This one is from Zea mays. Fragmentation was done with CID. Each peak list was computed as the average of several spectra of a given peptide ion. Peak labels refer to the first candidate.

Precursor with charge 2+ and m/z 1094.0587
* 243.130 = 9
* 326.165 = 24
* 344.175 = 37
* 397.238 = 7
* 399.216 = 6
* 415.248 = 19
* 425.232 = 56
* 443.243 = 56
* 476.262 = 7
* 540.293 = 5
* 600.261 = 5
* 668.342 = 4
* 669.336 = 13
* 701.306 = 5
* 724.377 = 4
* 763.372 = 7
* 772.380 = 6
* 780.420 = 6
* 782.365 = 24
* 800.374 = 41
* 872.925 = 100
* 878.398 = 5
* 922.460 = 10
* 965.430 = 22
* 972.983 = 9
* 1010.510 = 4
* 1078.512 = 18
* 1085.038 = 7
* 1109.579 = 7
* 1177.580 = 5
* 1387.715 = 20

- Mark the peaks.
  476.26 (y4), 763.37 (y7), 878.40 (y8), 965.43 (y9), 1078.51 (y10), 1177.58 (y11), 1387.72 (y13), 872.93 (y16++), 922.46 (y17++), 972.98 (y18++), 243.13 (b2), 344.18 (b3), 443.24 (b4), 540.29 (b5), 669.34 (b6), 800.37 (b7), 1010.51 (b9), 1109.58 (b10), 326.17 (b3-H2O), 425.23 (b4-H2O), 782.37 (b7-H2O), 415.25 (a4), 772.38 (a7), 1085.04 (precursor-H2O++)

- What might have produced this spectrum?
  IETVPEMPLVISDSAESIEK
Probability: 0.99

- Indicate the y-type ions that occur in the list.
  y4, y7, y8, y9, y10, y11, y13, y16, y17 and y18.

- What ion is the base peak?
  The peak at m/z 872.925 comes from y16++, that is, the last 16 residues (PEMPLVISDSAESIEK), charge 2+.